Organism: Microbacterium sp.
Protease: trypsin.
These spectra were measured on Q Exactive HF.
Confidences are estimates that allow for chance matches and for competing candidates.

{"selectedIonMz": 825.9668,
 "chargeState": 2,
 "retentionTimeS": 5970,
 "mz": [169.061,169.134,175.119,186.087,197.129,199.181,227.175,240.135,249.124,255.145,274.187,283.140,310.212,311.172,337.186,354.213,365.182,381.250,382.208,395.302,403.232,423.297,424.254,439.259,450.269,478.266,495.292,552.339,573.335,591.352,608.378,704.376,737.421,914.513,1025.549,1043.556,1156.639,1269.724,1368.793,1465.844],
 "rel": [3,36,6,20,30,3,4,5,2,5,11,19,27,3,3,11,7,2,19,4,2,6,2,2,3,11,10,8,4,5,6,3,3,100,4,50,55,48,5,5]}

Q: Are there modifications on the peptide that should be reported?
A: No.

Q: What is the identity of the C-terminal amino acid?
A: Arginine, written R.

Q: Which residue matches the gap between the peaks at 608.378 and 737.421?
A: Taking the difference yields 129.043, in agreement with glutamate (E), residue mass 129.043.

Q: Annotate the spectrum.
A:
b2-NH3	169.061
internal PV-CO	169.134
y1	175.119
b2	186.087
internal PV	197.129
internal LL-CO	199.181
internal LL	227.175
a3	255.145
y2	274.187
b3	283.140
internal PVL	310.212
internal NPV	311.172
a4	354.213
b4-NH3	365.182
b4	382.208
y3	403.232
internal PVLL	423.297
internal NPVL	424.254
b5-NH3	478.266
b5	495.292
internal PVLLE	552.339
y5	573.335
b6-NH3	591.352
b6	608.378
y6	704.376
b7	737.421
y8	914.513
y9-H2O	1025.549
y9	1043.556
y10	1156.639
y11	1269.724
y12	1368.793
y13	1465.844

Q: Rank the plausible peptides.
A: ANPVLLEPLMAVEVR
ID confidence: confident

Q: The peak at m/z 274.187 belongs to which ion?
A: The signal at m/z 274.187 is annotated y2: the last 2 residues (VR), charge 1+.

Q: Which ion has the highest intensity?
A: m/z 914.513 is y8: the last 8 residues (PLMAVEVR), charge 1+.